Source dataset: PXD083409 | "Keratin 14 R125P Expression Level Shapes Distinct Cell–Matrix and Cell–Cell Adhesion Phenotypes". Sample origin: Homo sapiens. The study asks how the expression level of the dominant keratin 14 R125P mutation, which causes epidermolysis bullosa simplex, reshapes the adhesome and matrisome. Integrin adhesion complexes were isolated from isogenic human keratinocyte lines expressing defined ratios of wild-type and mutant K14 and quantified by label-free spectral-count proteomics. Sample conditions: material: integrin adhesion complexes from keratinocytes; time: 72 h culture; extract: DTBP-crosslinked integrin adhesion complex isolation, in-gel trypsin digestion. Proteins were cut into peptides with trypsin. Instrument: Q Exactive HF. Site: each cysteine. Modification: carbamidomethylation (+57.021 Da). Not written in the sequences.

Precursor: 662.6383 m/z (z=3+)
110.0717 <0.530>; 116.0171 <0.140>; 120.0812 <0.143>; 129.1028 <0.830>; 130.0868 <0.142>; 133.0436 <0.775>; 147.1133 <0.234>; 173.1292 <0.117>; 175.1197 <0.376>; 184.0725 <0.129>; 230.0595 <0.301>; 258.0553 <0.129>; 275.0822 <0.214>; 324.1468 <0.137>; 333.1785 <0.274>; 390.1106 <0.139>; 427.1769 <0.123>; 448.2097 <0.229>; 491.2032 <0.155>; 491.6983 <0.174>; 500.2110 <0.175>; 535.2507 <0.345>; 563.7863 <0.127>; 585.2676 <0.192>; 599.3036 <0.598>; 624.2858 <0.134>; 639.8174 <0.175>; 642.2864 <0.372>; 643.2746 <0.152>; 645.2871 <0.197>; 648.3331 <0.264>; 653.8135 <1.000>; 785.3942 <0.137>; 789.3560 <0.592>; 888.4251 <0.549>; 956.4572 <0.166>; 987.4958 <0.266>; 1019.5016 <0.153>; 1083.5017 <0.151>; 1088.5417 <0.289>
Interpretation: CNDGKWHTVVFGHDGEK (99%)
Mods: only the fixed ones
Molecular formula: C86H124N26O27S
Monoisotopic mass: 1984.8850 Da
Precursor error: +4.1 ppm
Explained intensity: 58%
Backbone bonds with an ion: 11 of 16
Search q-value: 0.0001
Protein: Laminin subunit alpha-3 (LAMA3, Q16787)
Location: 3063-3079
Peak identities: {"129.1028": "y(1)-H2O", "133.0436": "a(1)", "789.3560": "y(7)", "888.4251": "y(8)", "110.0717": "immonium H", "642.2864": "y(6)", "1088.5417": "y(10)", "333.1785": "y(3)", "987.4958": "y(9)", "147.1133": "y(1)", "448.2097": "y(4)", "275.0822": "b(2)", "585.2676": "y(5)", "500.2110": "b(8)++", "491.6983": "b(8)-NH3++", "491.2032": "b(8)-H2O++", "120.0812": "immonium F", "130.0868": "y(1)-NH3", "390.1106": "b(3)", "324.1468": "WH internal", "258.0553": "b(2)-NH3"}